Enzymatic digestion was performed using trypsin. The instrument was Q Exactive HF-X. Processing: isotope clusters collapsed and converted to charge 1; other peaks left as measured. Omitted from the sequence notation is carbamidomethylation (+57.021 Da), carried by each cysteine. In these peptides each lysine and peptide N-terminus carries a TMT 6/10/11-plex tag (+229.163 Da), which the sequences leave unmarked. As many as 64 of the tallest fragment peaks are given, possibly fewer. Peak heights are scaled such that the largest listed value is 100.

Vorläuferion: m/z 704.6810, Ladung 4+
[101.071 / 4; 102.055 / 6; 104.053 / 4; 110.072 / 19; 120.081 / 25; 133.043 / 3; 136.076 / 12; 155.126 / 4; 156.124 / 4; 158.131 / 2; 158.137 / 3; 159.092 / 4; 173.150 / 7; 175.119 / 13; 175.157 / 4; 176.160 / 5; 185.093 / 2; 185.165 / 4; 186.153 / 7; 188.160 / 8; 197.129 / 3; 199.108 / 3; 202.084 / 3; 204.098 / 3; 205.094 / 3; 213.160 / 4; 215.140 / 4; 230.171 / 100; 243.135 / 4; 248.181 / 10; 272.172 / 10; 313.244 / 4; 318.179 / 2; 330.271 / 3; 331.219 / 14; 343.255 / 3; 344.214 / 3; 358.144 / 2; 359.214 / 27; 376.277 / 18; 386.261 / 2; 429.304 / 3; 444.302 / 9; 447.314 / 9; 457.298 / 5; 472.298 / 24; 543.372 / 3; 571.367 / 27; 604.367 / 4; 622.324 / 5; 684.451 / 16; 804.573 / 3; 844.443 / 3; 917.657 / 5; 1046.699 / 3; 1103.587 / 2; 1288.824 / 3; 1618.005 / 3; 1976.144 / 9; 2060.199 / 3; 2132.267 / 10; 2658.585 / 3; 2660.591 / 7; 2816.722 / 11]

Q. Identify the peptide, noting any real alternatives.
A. EIVLPMEKEIEELKAK
Reliability: confident, 99%

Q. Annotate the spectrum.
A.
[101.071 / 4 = none; 102.055 / 6 = imm(E); 104.053 / 4 = imm(M); 110.072 / 19 = none; 120.081 / 25 = none; 133.043 / 3 = none; 136.076 / 12 = none; 155.126 / 4 = none; 156.124 / 4 = none; 158.131 / 2 = none; 158.137 / 3 = none; 159.092 / 4 = none; 173.150 / 7 = none; 175.119 / 13 = none; 175.157 / 4 = none; 176.160 / 5 = none; 185.093 / 2 = none; 185.165 / 4 = none; 186.153 / 7 = none; 188.160 / 8 = none; 197.129 / 3 = none; 199.108 / 3 = none; 202.084 / 3 = none; 204.098 / 3 = none; 205.094 / 3 = none; 213.160 / 4 = none; 215.140 / 4 = none; 230.171 / 100 = tag ion; 243.135 / 4 = none; 248.181 / 10 = none; 272.172 / 10 = none; 313.244 / 4 = none; 318.179 / 2 = none; 330.271 / 3 = none; 331.219 / 14 = a1; 343.255 / 3 = none; 344.214 / 3 = none; 358.144 / 2 = PME internal; 359.214 / 27 = b1; 376.277 / 18 = y1; 386.261 / 2 = none; 429.304 / 3 = y2-H2O; 444.302 / 9 = a2; 447.314 / 9 = y2; 457.298 / 5 = none; 472.298 / 24 = b2; 543.372 / 3 = a3; 571.367 / 27 = b3; 604.367 / 4 = none; 622.324 / 5 = none; 684.451 / 16 = b4; 804.573 / 3 = y3; 844.443 / 3 = PMEKE internal; 917.657 / 5 = y4; 1046.699 / 3 = y5; 1103.587 / 2 = none; 1288.824 / 3 = y7; 1618.005 / 3 = none; 1976.144 / 9 = none; 2060.199 / 3 = none; 2132.267 / 10 = y12; 2658.585 / 3 = none; 2660.591 / 7 = none; 2816.722 / 11 = none]

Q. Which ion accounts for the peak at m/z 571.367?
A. That peak, m/z 571.367, is b3: the first 3 residues (EIV), charge 1+.

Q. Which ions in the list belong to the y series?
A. y1, y2, y3, y4, y5, y7 and y12.